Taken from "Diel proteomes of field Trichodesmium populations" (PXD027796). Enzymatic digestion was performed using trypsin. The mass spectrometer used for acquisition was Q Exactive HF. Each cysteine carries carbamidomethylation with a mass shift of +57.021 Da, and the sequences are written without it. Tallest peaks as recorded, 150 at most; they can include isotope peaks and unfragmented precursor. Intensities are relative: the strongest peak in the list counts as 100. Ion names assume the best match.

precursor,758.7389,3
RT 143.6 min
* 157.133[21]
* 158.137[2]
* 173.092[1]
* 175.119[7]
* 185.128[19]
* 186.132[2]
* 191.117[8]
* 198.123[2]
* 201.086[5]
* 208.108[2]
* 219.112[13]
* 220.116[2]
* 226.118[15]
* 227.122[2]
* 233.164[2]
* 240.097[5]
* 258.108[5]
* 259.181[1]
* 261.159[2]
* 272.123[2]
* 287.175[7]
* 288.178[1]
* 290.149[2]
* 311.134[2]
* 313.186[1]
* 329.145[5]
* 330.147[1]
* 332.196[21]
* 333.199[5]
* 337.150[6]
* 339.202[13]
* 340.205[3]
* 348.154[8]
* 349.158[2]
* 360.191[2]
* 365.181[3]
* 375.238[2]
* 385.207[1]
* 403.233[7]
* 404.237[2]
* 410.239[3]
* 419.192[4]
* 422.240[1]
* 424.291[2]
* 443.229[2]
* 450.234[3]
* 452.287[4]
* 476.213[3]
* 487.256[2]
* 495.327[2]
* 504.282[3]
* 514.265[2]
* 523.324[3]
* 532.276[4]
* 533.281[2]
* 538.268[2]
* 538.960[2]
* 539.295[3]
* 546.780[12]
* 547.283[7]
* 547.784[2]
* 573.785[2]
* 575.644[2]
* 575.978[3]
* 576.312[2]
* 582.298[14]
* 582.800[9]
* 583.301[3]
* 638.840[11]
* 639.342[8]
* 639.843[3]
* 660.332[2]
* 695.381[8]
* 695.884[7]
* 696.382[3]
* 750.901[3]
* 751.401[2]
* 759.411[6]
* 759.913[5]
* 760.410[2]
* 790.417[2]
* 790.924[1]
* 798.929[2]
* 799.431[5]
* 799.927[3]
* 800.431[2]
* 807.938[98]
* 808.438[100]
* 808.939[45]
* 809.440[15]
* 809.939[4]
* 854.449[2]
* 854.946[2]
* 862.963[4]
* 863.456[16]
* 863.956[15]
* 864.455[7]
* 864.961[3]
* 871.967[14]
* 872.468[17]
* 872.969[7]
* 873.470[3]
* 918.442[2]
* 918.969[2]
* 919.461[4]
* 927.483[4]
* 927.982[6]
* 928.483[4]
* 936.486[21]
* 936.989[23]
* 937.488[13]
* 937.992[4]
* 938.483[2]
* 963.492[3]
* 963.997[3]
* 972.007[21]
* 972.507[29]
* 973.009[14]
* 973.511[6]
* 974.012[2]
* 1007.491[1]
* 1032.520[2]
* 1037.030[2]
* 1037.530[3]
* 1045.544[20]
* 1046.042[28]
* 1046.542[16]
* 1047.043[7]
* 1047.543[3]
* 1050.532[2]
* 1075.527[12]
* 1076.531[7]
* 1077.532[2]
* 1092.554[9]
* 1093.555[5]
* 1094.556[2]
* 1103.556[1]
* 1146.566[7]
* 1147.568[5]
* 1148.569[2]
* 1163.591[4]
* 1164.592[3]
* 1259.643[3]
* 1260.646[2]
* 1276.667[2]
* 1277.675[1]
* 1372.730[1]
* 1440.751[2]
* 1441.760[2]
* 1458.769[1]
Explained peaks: y1 at 175.12 | y10 at 1092.55 | y10^2+ at 546.78 | y11 at 1163.59 | y11^2+ at 582.30 | y12 at 1276.67 | y12^2+ at 638.84 | y13^2+ at 695.38 | y15^2+ at 807.94 | y16^2+ at 871.97 | y17^2+ at 936.49 | y18^2+ at 972.01 | y19^2+ at 1045.54 | b2 at 185.13 | b3 at 332.20 | b4 at 403.23 | b5 at 532.28 | b6 at 660.33 | y10-NH3 at 1075.53 | y10-NH3^2+ at 538.27 | y11-NH3 at 1146.57 | y11-NH3^2+ at 573.79 | y12-NH3 at 1259.64 | y13-NH3 at 1372.73 | y14-NH3^2+ at 750.90 | y15-H2O^2+ at 798.93 | y15-NH3^2+ at 799.43 | y16-H2O^2+ at 862.96 | y17-H2O^2+ at 927.48 | y17-NH3^2+ at 927.98 | y18-NH3^2+ at 963.49 | y19-NH3^2+ at 1037.03 | b5-H2O at 514.27 | a2 at 157.13 | a4 at 375.24 | a5 at 504.28 | AE-CO internal at 173.09 | FA-CO internal at 191.12 | QP-CO internal at 198.12 | AE internal at 201.09 | FA internal at 219.11 | QP internal at 226.12 | LF-CO internal at 233.16 | EQ-H2O internal at 240.10 | EQ internal at 258.11 | LF internal at 261.16 | AEQ-H2O internal at 311.13 | AEQ internal at 329.15 | FAE-H2O internal at 330.15 | PQL internal at 339.20 | FAE internal at 348.15 | PQLI internal at 452.29 | FAEQ internal at 476.21 | PQLIA internal at 523.32 | a2 iso1 at 158.14 | b2 iso1 at 186.13 | FA internal iso1 at 220.12 | QP internal iso1 at 227.12 | b3 iso1 at 333.20 | PQL internal iso1 at 340.21 | FAE internal iso1 at 349.16 | b4 iso1 at 404.24 | b5 iso1 at 533.28 | y10^2+ iso1 at 547.28 | y10^2+ iso2 at 547.78 | y11^2+ iso1 at 582.80 | y11^2+ iso2 at 583.30 | y12^2+ iso1 at 639.34 | y12^2+ iso2 at 639.84 | y13^2+ iso1 at 695.88 | y13^2+ iso2 at 696.38 | y14-NH3^2+ iso1 at 751.40 | y15-NH3^2+ iso1 at 799.93 | y15-NH3^2+ iso2 at 800.43 | y15^2+ iso1 at 808.44 | y15^2+ iso2 at 808.94 | y15^2+ iso3 at 809.44 | y16^2+ iso1 at 872.47 | y16^2+ iso2 at 872.97 | y16^2+ iso3 at 873.47 | y17-NH3^2+ iso1 at 928.48 | y17^2+ iso1 at 936.99 | y17^2+ iso2 at 937.49 | y17^2+ iso3 at 937.99 | y18-NH3^2+ iso1 at 964.00 | y18^2+ iso1 at 972.51 | y18^2+ iso2 at 973.01 | y18^2+ iso3 at 973.51 | y19-NH3^2+ iso1 at 1037.53 | y19^2+ iso1 at 1046.04 | y19^2+ iso2 at 1046.54 | y19^2+ iso3 at 1047.04 | y10-NH3 iso1 at 1076.53 | y10-NH3 iso2 at 1077.53 | y10 iso1 at 1093.56 | y10 iso2 at 1094.56 | y11-NH3 iso1 at 1147.57 | y11-NH3 iso2 at 1148.57 | y11 iso1 at 1164.59 | y12-NH3 iso1 at 1260.65 | y12 iso1 at 1277.68
Proposed peptide: ALFAEQPQLIAPGGNAYTSR(me)R
Probability correct: 0.75
Alternative assignments: anything else (0.25)